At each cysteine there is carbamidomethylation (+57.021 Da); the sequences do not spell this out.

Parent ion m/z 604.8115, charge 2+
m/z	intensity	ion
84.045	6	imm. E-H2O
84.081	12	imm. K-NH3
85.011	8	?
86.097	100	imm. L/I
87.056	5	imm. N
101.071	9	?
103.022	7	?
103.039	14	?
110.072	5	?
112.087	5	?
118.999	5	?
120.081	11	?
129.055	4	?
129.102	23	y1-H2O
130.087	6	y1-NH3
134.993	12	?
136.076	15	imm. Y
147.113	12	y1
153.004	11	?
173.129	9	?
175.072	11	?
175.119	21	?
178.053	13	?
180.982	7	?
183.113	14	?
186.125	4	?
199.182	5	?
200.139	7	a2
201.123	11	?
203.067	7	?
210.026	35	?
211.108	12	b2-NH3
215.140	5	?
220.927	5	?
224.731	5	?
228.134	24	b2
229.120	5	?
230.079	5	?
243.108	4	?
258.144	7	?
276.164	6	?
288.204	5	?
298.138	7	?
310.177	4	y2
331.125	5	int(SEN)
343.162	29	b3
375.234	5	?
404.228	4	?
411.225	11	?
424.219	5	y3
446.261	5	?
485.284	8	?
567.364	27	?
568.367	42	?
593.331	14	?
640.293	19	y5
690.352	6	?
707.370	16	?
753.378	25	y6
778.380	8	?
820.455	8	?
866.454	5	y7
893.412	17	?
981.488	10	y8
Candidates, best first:
  LNDIISENYK (99%)
Modifications: none
Calculated monoisotopic mass: 1207.6085 Da
Precursor mass error: -0.0 ppm
Bond coverage: 7 of 9
Species: Saccharomyces cerevisiae
Observed mass: 1207.608 Da
Order taken from the database: L1-N2, S6-E7

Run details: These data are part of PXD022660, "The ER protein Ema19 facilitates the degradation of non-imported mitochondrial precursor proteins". The study's record names Chlamydomonas reinhardtii and Saccharomyces cerevisiae. Sample conditions: material: cell lysate; medium: full medium with 2% glucose; extract: GFP-Trap co-immunoprecipitation, on-bead tryptic digest. The proteins were cleaved with trypsin. Data acquired on Q Exactive HF. Peaks come from MaxQuant's processed lists, in which most multiply charged fragments are given as 1+.